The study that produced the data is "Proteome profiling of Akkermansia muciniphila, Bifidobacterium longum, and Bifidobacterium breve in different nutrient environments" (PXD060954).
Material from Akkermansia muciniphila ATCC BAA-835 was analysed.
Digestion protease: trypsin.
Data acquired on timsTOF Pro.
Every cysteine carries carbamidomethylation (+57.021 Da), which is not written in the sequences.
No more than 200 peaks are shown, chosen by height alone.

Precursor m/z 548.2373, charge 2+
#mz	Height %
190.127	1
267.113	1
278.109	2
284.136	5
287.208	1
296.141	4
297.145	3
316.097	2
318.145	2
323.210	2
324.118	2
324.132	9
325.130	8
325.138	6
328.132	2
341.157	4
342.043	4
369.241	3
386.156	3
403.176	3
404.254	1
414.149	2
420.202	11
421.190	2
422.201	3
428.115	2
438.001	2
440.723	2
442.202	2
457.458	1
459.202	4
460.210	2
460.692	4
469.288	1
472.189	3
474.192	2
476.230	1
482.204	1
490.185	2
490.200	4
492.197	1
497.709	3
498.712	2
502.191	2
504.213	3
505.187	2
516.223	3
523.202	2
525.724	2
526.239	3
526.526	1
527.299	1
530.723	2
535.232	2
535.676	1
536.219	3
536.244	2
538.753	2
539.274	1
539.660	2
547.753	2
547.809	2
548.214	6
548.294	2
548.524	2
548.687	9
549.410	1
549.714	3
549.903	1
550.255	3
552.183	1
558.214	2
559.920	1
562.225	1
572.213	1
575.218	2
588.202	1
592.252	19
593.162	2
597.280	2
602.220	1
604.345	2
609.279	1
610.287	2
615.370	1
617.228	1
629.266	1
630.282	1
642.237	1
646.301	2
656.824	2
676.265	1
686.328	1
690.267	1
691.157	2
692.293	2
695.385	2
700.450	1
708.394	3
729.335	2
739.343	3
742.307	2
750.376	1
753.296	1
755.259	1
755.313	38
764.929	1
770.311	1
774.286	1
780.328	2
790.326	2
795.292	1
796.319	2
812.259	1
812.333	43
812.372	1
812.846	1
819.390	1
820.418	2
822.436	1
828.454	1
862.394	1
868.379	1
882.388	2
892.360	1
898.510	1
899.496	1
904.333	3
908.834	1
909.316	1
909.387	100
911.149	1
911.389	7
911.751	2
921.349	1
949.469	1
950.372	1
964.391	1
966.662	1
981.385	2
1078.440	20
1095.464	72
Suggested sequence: WPGYGDNMR
Assignment confidence: 0.99
Calculated mass: 1094.4604 Da; Share of listed intensity explained: 54%; Cleavages seen: 8 of 8; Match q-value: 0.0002; From protein: Phosphoenolpyruvate carboxykinase [GTP] (pckG, B2URF0); Taxon: Akkermansia muciniphila; Observed mass: 1094.460 Da; Specificity: one end was not made by the enzyme; Order not fixed by the main ion series: none
Annotated peaks:
m/z 284.136: b2
m/z 318.145: int(PGY)
m/z 341.157: b3
m/z 403.176: y3-NH3
m/z 420.202: y3
m/z 535.232: y4
m/z 575.218: y5-NH3
m/z 592.252: y5
m/z 676.265: b6
m/z 755.313: y6
m/z 790.326: b7
m/z 795.292: y7-NH3
m/z 812.333: y7
m/z 892.360: y8-NH3
m/z 904.333: b8-NH3
m/z 909.387: y8
m/z 921.349: b8
m/z 1095.464: p